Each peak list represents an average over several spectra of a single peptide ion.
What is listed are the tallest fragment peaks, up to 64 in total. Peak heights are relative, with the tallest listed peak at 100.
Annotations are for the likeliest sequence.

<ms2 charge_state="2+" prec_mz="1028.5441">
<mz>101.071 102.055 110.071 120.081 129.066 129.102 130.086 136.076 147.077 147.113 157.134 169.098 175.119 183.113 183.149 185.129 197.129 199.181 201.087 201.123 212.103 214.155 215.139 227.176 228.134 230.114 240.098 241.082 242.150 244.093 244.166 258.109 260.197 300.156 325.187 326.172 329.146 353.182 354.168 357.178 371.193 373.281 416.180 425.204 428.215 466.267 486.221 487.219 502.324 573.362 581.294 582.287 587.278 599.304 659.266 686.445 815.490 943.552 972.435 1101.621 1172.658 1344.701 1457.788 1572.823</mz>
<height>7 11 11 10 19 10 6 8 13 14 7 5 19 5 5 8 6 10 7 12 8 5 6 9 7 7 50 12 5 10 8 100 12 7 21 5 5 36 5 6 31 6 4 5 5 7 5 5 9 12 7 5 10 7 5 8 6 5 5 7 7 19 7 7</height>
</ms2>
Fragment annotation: 258.11 -> b2; 240.10 -> b2-H2O; 353.18 -> b3-H2O; 371.19 -> b3; 1344.70 -> y13; 147.11 -> y1; 241.08 -> b2-NH3; 573.36 -> y5; 260.20 -> y2; 102.06 -> a1; 129.10 -> y1-H2O; 199.18 -> internal IL-CO; 244.09 -> internal GDA; 227.18 -> internal IL; 502.32 -> y4; 185.13 -> internal LA; 686.45 -> y6; 201.09 -> internal AE; 1572.82 -> y15; 599.30 -> b5; 1172.66 -> y11; 1101.62 -> y10; 157.13 -> internal LA-CO; 101.07 -> immonium Q; 1457.79 -> y14; 230.11 -> a2; 466.27 -> b4-H2O; 581.29 -> b5-H2O; 130.09 -> y1-NH3; 373.28 -> y3; 357.18 -> internal IGDA; 815.49 -> y7; 354.17 -> b3-NH3; 582.29 -> b5-H2O 13C; 214.16 -> internal QI-CO; 329.15 -> internal AQE; 242.15 -> internal QI; 943.55 -> y8; 416.18 -> internal SAQE
Best hit: EQILDIGDASAQELAEILK (near certain)
PTMs: none
Formula: C89H150N22O33
Organism: Escherichia coli

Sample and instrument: The sample was prepared from Escherichia coli. Fragmentation method: HCD.